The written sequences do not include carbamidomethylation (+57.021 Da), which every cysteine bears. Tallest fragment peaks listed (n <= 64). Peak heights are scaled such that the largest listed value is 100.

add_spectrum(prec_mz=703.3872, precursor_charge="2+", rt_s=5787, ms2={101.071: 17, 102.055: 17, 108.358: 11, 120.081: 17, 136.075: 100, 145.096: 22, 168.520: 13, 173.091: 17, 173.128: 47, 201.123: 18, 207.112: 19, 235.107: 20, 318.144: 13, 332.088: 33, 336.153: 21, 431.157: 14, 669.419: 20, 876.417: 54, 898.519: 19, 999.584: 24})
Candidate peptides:
1) TAYATASAPIAQLK: 90%
Molecular formula: C63H104N16O20 | Precursor mass error: -1.0 ppm | Neutral mass: 1404.760 Da | Order taken from the database: T1-A2, A6-A8, P9-K14
Fragment annotation: [(101.071, "immonium Q"), (136.075, "immonium Y"), (145.096, "a2"), (173.091, "b2"), (207.112, "internal AY-CO"), (235.107, "internal AY"), (318.144, "b3-H2O"), (336.153, "b3"), (669.419, "y6"), (898.519, "y9"), (999.584, "y10")]

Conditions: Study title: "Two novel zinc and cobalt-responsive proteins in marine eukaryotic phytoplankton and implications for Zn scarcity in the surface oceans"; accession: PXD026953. Recorded for this sample: organism: Thalassiosira pseudonana; strain: CCMP1335; material: whole cells; treatment: zinc added (no cobalt); time: log phase; medium: EDTA-buffered trace metal seawater medium. The digest was prepared with trypsin. Instrument: Q Exactive.